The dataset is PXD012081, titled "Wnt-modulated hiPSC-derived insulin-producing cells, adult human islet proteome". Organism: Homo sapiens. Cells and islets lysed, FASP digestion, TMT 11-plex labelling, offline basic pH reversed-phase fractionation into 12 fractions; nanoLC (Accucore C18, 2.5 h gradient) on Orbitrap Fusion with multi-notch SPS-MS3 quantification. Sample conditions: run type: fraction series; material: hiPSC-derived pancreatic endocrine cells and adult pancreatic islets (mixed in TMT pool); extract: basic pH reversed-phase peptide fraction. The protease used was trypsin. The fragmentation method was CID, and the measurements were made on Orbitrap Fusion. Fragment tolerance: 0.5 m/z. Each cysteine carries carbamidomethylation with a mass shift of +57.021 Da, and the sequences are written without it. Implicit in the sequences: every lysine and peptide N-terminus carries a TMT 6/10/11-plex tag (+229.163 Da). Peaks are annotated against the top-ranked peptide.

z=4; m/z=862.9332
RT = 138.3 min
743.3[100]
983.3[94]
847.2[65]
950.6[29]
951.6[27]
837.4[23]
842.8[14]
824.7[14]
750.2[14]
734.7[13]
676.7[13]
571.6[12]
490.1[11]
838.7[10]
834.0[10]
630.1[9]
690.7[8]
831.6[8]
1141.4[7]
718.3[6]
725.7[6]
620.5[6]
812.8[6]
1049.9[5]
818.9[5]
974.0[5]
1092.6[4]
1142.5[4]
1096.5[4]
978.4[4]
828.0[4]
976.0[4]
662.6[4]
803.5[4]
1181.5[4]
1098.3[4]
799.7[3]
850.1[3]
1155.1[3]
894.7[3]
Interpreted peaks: 837.4 [y6]; 950.6 [y7]; 630.1 [y10 2+]; 743.3 [y12 2+]; 976.0 [y16 2+]; 824.7 [y20 3+]; 978.4 [b4]; 571.6 [b5 2+]; 676.7 [b7 2+]; 983.3 [b12 2+]; 1181.5 [b16 2+]; 834.0 [b17 3+]; 750.2 [b8 2+ or b2]
Best hit: YKVEYPIM[+15.9949]YSTDPENGHIFNCIQR
Probability: 0.99
Modified residues: oxidation on M8
Monoisotopic mass: 3447.6997 Da
Matched intensity: 57%
Backbone bonds with an ion: 9 of 23
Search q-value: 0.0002
Source protein: Glutathione S-transferase 3, mitochondrial (MGST3, O14880)
Protein's organism: Homo sapiens
Order not fixed by the main ion series: Y1-E4, P6-I7, Y9-D12, P13-E14, N15-G16, F19-R24